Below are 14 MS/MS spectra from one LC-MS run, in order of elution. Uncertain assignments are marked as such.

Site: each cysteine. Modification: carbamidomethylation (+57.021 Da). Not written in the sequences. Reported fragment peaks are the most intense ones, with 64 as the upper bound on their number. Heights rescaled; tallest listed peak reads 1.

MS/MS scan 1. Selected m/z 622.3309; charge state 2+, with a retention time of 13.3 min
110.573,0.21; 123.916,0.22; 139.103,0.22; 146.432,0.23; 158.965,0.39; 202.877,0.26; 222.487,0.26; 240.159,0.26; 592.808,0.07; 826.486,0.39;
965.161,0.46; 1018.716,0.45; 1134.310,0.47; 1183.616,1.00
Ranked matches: none found

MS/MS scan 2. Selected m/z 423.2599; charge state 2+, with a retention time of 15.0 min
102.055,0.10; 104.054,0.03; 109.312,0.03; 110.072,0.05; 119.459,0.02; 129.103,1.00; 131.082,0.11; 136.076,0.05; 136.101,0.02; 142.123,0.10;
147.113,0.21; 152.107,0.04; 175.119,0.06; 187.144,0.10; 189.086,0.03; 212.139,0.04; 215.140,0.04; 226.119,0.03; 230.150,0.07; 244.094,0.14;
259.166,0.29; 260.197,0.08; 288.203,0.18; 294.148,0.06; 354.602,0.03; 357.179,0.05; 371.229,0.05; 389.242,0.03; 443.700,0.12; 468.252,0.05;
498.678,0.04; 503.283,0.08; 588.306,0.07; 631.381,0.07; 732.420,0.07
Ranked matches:
1) LTKNELK (prob. 95%)
Fragment assignments:
  147.113 y1
  260.197 y2
  389.242 y3
  503.283 y4
  631.381 y5
  732.420 y6
  215.140 b2
  129.103 y1-H2O
  371.229 y3-H2O
  187.144 a2
  357.179 int(NEL)
  102.055 immonium E

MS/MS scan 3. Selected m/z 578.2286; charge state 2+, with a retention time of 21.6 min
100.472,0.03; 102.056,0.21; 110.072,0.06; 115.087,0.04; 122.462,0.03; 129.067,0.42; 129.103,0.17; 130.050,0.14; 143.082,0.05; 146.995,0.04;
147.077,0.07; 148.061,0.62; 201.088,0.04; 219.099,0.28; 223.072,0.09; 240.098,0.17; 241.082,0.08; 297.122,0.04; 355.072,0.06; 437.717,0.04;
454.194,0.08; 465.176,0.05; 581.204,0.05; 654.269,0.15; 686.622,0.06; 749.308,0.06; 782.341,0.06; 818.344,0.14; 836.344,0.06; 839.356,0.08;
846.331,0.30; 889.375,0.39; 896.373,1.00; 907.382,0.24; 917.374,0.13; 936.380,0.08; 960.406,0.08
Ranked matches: none found

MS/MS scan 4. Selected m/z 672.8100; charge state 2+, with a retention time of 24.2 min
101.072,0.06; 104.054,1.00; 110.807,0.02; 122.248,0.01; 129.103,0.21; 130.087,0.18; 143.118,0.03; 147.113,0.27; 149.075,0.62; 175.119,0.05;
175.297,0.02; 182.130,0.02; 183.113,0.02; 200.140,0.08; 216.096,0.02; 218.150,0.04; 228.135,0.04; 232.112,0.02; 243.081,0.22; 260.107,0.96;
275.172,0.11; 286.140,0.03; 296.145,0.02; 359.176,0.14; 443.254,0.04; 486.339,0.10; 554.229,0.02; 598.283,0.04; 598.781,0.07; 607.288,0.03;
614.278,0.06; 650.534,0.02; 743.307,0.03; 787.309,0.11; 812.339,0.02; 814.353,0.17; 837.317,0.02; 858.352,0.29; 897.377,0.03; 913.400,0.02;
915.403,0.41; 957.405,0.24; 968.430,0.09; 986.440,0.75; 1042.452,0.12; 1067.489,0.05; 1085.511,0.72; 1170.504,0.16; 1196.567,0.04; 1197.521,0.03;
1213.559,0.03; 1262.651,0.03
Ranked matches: unknown

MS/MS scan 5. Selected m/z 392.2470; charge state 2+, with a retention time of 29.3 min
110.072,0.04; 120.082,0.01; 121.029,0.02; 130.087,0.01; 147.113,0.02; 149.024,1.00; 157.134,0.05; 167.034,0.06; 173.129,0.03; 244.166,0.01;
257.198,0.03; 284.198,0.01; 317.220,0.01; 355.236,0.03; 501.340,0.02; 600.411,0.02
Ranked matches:
1) ALAQRPK (prob. 25%)
2) anything else (prob. 75%)
Fragment assignments:
  147.113 y1
  244.166 y2
  130.087 y1-NH3
  157.134 a2

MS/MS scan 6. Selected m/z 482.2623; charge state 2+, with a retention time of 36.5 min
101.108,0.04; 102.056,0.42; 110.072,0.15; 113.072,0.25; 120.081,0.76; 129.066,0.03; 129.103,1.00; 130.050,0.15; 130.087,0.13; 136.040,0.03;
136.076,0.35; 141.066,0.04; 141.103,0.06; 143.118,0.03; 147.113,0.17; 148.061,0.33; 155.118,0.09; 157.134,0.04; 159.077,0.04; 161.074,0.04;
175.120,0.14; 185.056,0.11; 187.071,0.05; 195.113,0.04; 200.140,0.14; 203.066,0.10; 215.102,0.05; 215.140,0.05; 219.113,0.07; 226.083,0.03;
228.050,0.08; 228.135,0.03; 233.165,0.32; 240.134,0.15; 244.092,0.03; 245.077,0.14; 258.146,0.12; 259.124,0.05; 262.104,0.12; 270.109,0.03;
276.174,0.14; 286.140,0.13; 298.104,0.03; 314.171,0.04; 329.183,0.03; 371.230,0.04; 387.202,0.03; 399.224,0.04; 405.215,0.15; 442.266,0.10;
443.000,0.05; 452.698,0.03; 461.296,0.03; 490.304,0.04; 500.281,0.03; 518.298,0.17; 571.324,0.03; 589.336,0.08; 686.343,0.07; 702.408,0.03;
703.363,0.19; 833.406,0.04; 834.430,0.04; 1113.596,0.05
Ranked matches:
1) IFKELANE (prob. 70%)
2) IFKEALNE (prob. 5%)
3) anything else (prob. 25%)
These differ by one swap of neighbours.
Fragment assignments under the best match:
  148.061 y1
  262.104 y2
  703.363 y6
  518.298 b4
  130.050 y1-H2O
  244.092 y2-H2O
  245.077 y2-NH3
  833.406 y7-NH3
  233.165 a2
  490.304 a4
  314.171 int(ELA)
  371.230 int(KEL)
  387.202 int(FKE-H2O)
  405.215 int(FKE)
  442.266 int(KELA)
  101.108 immonium K
  102.056 immonium E
  120.081 immonium F

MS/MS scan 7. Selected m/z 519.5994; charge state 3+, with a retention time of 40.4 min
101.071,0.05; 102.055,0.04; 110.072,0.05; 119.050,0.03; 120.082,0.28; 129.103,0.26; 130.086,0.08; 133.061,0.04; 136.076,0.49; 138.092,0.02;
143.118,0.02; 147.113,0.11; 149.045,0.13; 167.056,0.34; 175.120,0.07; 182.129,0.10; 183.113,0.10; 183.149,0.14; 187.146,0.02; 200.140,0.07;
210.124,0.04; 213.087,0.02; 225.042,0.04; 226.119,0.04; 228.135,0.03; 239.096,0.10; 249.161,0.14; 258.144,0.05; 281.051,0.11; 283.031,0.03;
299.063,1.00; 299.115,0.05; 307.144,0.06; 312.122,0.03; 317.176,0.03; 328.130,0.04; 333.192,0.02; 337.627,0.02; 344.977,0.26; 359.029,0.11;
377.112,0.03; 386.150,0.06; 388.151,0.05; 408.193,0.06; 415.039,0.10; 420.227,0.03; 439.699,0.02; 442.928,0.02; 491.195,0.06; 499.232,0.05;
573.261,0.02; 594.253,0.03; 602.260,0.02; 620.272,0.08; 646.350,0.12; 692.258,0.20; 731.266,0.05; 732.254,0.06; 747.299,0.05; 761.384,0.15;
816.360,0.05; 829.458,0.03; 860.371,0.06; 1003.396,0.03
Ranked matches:
1) SKYPENTMLAFQK (prob. 20%)
2) NLVSIGDGAFYLCK (prob. 10%)
3) anything else (prob. 70%)
The evidence is split between these peptides.
Fragment assignments under the best match:
  147.113 y1
  138.092 y2^2+
  129.103 y1-H2O
  130.086 y1-NH3
  258.144 y2-NH3
  101.071 immonium Q
  102.055 immonium E
  120.082 immonium F
  136.076 immonium Y

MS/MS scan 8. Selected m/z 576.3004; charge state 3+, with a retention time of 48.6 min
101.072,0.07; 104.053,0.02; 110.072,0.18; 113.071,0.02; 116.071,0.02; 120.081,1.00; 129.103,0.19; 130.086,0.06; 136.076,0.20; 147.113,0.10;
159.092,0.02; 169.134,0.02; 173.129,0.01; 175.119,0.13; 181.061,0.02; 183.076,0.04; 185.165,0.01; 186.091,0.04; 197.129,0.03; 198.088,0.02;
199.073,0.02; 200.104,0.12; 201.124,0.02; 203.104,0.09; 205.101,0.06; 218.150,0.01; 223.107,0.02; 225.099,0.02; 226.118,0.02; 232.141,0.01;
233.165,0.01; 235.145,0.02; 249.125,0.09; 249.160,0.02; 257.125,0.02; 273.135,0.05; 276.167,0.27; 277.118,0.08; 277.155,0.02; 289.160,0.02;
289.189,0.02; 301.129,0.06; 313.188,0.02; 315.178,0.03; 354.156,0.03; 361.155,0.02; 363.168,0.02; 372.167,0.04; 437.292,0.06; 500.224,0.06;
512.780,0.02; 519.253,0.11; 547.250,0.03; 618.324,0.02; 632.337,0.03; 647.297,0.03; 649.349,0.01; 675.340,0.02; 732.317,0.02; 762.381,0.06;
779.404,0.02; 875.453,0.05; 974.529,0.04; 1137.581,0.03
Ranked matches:
1) FEAQIYVLSKEEGGR selected as M+1 (prob. 90%)
Fragment assignments:
  175.119 y1
  232.141 y2
  289.160 y3
  547.250 y5
  675.340 y6
  762.381 y7
  875.453 y8
  974.529 y9
  1137.581 y10
  277.118 b2
  249.125 a2
  173.129 int(LS-CO)
  200.104 int(AQ)
  201.124 int(LS)
  249.160 int(IY-CO)
  277.155 int(IY)
  313.188 int(AQI)
  101.072 immonium Q
  120.081 immonium F
  136.076 immonium Y
Probably mixed in: HYAQFESSFLGADTR, 3+, precursor 576.94. Ions: y2 276.167, b2 301.129, b3 372.167, b4 500.224, y5 519.253, y6 632.337, b5 647.297, y7 779.404

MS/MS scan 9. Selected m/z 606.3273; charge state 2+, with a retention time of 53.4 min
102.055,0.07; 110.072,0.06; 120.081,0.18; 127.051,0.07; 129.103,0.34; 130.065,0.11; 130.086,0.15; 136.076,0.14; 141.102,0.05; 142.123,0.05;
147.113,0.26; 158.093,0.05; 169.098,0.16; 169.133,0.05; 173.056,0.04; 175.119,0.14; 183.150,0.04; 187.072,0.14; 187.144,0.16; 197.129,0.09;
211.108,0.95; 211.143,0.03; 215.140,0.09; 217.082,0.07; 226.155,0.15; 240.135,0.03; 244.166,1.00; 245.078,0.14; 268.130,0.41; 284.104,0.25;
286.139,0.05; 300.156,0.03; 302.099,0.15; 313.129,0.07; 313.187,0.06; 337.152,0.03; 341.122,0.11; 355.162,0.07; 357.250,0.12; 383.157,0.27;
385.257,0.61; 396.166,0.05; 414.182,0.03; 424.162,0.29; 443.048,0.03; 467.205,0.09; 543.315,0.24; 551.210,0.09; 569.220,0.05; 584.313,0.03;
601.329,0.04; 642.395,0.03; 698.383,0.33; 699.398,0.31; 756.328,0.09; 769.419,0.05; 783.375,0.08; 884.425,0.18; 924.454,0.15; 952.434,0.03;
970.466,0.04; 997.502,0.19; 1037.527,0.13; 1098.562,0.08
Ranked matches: no confident match

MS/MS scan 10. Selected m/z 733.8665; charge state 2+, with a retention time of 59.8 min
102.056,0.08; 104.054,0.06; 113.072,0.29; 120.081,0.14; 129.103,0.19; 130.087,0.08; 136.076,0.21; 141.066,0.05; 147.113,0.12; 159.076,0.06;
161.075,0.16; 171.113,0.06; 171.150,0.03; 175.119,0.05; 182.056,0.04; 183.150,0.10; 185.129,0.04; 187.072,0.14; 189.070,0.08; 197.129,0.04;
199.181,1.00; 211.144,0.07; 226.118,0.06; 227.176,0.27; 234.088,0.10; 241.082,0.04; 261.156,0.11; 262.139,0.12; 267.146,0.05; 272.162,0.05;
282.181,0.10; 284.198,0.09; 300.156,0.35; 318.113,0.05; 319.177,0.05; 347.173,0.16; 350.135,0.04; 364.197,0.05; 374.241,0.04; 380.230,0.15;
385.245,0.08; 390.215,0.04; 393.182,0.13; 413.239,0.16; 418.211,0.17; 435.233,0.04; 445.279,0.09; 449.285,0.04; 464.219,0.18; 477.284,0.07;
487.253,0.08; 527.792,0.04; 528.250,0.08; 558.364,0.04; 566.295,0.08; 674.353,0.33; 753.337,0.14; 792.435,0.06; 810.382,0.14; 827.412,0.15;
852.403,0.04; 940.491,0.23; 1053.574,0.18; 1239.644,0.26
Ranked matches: unknown
Part of the spectrum fits: IIGELIHPIAM[Oxidation]DK, 2+, precursor 733.41. Ions: y1 147.113, b2 227.176, y2 262.139, b3 284.198, b4 413.239, y7 827.412, y8 940.491, y9 1053.574, y11 1239.644

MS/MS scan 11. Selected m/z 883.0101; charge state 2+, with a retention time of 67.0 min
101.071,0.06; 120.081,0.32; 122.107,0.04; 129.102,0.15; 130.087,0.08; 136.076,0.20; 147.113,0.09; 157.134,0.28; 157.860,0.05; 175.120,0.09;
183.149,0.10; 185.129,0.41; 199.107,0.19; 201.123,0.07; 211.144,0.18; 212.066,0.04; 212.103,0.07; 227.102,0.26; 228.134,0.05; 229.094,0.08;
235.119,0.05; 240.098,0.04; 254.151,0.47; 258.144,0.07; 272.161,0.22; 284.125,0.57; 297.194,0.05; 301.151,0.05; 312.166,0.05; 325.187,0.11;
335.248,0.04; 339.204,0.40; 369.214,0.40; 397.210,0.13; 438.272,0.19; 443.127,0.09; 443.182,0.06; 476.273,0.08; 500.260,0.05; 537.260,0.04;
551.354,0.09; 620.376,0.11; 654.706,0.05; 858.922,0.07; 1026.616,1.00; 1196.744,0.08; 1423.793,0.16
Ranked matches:
1) LASAPEGIPLQVLSLEK (prob. 90%)
Fragment assignments:
  147.113 y1
  476.273 y4
  1026.616 y9
  185.129 b2
  272.161 b3
  129.102 y1-H2O
  130.087 y1-NH3
  258.144 y2-H2O
  254.151 b3-H2O
  325.187 b4-H2O
  157.134 a2
  284.125 int(PEG)
  339.204 int(PLQ)
  397.210 int(PEGI)
  438.272 int(PLQV)
  551.354 int(PLQVL)
  101.071 immonium Q

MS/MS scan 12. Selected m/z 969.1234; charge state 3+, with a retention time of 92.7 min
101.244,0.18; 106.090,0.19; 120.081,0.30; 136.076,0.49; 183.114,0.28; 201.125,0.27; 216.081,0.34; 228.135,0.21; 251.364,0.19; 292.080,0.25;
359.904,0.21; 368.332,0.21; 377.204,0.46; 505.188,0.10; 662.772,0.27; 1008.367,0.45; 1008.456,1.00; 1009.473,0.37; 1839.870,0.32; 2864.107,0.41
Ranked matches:
1) CMGAMGTTESVQALSIFLGMLNSETEK (prob. 60%)
2) anything else (prob. 40%)
Fragment assignments:
  377.204 y3
  1008.456 y9
  292.080 b2
  1008.367 b10-H2O
  120.081 immonium F

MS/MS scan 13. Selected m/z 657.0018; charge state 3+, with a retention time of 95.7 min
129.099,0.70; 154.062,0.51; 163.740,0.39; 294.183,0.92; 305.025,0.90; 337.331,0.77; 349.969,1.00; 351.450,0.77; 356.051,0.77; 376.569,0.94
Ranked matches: no reliable match

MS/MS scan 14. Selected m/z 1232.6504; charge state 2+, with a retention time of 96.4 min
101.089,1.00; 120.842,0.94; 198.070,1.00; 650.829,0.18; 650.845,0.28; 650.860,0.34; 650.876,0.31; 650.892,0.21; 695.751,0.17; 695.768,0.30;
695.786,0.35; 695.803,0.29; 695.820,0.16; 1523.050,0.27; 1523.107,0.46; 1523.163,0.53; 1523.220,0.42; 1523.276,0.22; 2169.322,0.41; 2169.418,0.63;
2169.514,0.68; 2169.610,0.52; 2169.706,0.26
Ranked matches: not identified

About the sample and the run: Sample conditions: material: cell pellet. Proteolysis was carried out with trypsin. Source instrument: Q Exactive.